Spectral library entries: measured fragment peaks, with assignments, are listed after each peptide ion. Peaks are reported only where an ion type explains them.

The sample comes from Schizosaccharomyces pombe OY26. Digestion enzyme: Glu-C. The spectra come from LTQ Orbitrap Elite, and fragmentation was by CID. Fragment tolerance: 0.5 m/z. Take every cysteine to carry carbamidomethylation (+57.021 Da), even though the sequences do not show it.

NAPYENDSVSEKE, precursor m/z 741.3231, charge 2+
(648.89,1000) = y11 2+
(639.99,83) = y11-H2O 2+
(1296.49,81) = y11
(492.18,54) = y4
(1297.53,47) = y11 isotope
(907.38,43) = y8
(1036.40,41) = y9
(684.28,30) = y12 2+
(678.27,29) = y6
(1199.56,24) = y10
(689.40,22) = b6
(1037.43,19) = y9 isotope
(1200.66,15) = y10 isotope
(908.54,14) = y8 isotope
Confidence in the match: very high

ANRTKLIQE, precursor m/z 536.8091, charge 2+
(797.50,1000) = b7
(684.45,479) = b6
(798.50,357) = b7 isotope
(571.34,312) = b5
(443.54,276) = b4
(666.41,238) = b6-H2O
(342.48,236) = b3
(389.57,228) = y3
(276.06,143) = y2
(685.43,121) = b6 isotope
(667.40,85) = b6-H2O isotope
(572.36,72) = b5 isotope
(484.31,51) = y4-H2O
Confidence in the match: very high

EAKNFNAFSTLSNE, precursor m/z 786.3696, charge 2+
(904.45,1000) = b8-H2O
(922.49,849) = b8
(1223.66,781) = b11
(650.37,731) = y6
(704.49,632) = b6
(905.50,591) = b8-H2O isotope
(1224.71,543) = b11 isotope
(349.14,447) = y3
(563.30,419) = y5
(462.20,409) = y4
(686.51,405) = y12 2+
(923.55,405) = b8 isotope
(651.53,397) = y6 isotope
(1009.50,356) = b9
(868.40,354) = y8
(1110.48,304) = b10
(332.09,291) = y3-NH3
(590.36,289) = b5
(632.32,252) = y6-H2O
(1310.68,240) = b12
(1092.63,235) = b10-H2O
(982.41,219) = y9
(545.33,200) = y5-H2O
(869.47,190) = y8 isotope
(965.44,190) = y9-NH3
(572.35,181) = b5-H2O
(797.36,180) = y7
Confidence in the match: very high

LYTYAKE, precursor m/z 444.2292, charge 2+
(611.38,1000) = y5
(249.19,480) = a2
(277.19,338) = b2
(510.34,162) = y4
(297.16,157) = y5-H2O 2+
(756.48,149) = y6-H2O
(136.04,121) = imm. Y
(593.37,115) = y5-H2O
(347.27,71) = y3
(774.47,54) = y6
(722.47,45) = b6-H2O
(148.08,39) = y1
(740.50,33) = b6
(511.31,32) = y4 isotope
(276.24,30) = y2
(523.38,24) = b4-H2O
(741.64,17) = b6 isotope
Confidence in the match: very high

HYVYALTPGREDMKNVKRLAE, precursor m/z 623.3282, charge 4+
(545.23,1000) = b4-H2O or y9 2+
(965.01,754) = y17 2+
(698.14,697) = y18 3+
(1046.44,484) = y18 2+
(301.12,473) = b2
(702.25,461) = b12 2+
(829.52,449) = y7
(692.91,348) = b12-H2O 2+
(872.55,330) = y15 2+
(382.18,323) = b3-H2O
(715.52,283) = y6
(747.38,256) = b6
(415.42,243) = y7 2+
(929.03,240) = y16 2+ or b16-H2O 2+
(273.11,235) = a2
(830.56,204) = y7 isotope
(582.29,173) = y15 3+
(634.34,173) = b5
(716.49,162) = y6 isotope
(488.32,138) = y4
(773.79,137) = y13 2+
(580.05,118) = b10 2+
(643.70,106) = y17 3+
(812.53,103) = y7-NH3
(471.27,100) = y4-NH3
(400.18,98) = b3
(848.48,92) = b7
Confidence in the match: very high

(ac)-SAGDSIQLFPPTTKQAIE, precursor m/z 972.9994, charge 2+
(984.54,1000) = y9
(843.10,812) = b16 2+
(899.46,800) = b17 2+ or y17-H2O 2+
(814.51,586) = b8
(1131.79,101) = y10
(701.48,100) = b7
(555.40,91) = b6-H2O
(1685.15,86) = b16
(1613.99,78) = b15
(908.69,77) = y17 2+
(796.43,73) = b8-H2O
(887.64,45) = y8
(873.18,41) = y16 2+
(1372.94,41) = y12
(1357.67,35) = b13
(460.22,35) = b5
(355.17,31) = b4-H2O
(689.55,28) = y6
(815.59,23) = b8 isotope
Confidence in the match: very high